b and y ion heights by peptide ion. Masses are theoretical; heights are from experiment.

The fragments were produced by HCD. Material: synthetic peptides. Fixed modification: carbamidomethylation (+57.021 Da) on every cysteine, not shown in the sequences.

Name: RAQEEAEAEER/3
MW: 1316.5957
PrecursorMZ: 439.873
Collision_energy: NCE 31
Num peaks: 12
175.119 54 y1
228.146 23 b2
304.162 55 y2
356.204 37 b3
433.204 33 y3
485.247 75 b4
504.241 100 y4
614.289 77 b5
633.284 54 y5
685.326 48 b6
704.321 34 y6
814.369 18 b7

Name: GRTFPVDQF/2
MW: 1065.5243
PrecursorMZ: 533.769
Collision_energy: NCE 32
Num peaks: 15
166.086 46 y1
214.130 4 b2
280.153 42 b5²⁺
294.145 4 y2
315.178 5 b3
329.687 5 b6²⁺
387.201 9 b7²⁺
409.172 2 y3
451.230 19 b8²⁺
462.246 59 b4
559.299 4 b5
605.293 7 y5
658.367 82 b6
773.394 100 b7
901.453 34 b8

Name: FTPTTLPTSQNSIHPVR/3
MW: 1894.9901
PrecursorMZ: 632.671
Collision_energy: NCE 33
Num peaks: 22
175.119 10 y1
249.123 13 b2
254.653 4 y4²⁺
274.187 1 y2
371.240 44 y3
411.733 1 y7²⁺
475.762 1 y8²⁺
508.299 22 y4
519.278 7 y9²⁺
569.802 6 y10²⁺
618.328 100 y11²⁺
621.383 5 y5
674.870 12 y12²⁺
708.415 6 y6
725.394 7 y13²⁺
775.918 5 y14²⁺
822.458 8 y7
824.444 8 y15²⁺
950.517 3 y8
1037.549 7 y9
1138.596 4 y10
1235.649 23 y11

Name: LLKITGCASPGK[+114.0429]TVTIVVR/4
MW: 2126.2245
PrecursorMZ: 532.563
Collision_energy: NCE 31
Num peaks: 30
175.119 9 y1
227.175 10 b2
243.674 2 y4²⁺
274.187 11 y2
294.197 3 y5²⁺
355.270 3 b3
373.256 35 y3
393.731 5 b7²⁺
429.249 4 b8²⁺
468.354 5 b4
472.765 8 b9²⁺
486.340 24 y4
515.324 6 y8²⁺
543.835 5 y9²⁺
587.388 65 y5
592.362 100 y10²⁺
626.424 3 b6
634.359 5 y17³⁺
635.878 12 y11²⁺
672.054 4 y18³⁺
686.456 14 y6
721.395 4 b13²⁺
786.454 8 b7
787.504 19 y7
830.446 4 y15²⁺
857.491 10 b8
886.988 3 y16²⁺
944.523 11 b9
1029.641 2 y8
1086.663 4 y9

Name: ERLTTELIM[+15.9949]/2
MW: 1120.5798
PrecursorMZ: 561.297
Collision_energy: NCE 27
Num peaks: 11
166.053 100 y1
279.137 33 y2
365.690 2 b6²⁺
392.221 3 y3
399.235 1 b3
422.232 5 b7²⁺
500.283 2 b4
601.330 3 b5
730.373 28 b6
843.457 60 b7
956.541 67 b8

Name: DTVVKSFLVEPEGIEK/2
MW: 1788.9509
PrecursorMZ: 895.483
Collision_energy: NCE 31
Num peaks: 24
147.113 22 y1
217.082 20 b2
276.155 13 y2
316.150 51 b3
389.239 4 y3
415.219 19 b4
446.261 28 y4
630.346 13 b6
672.356 100 y6
688.377 19 y12²⁺
737.911 8 y13²⁺
777.414 4 b7
787.445 3 y14²⁺
801.399 27 y7
890.498 5 b8
900.467 34 y8
989.567 6 b9
1013.551 23 y9
1118.609 8 b10
1160.620 22 y10
1247.652 61 y11
1375.747 33 y12
1401.726 4 b13
1474.815 8 y13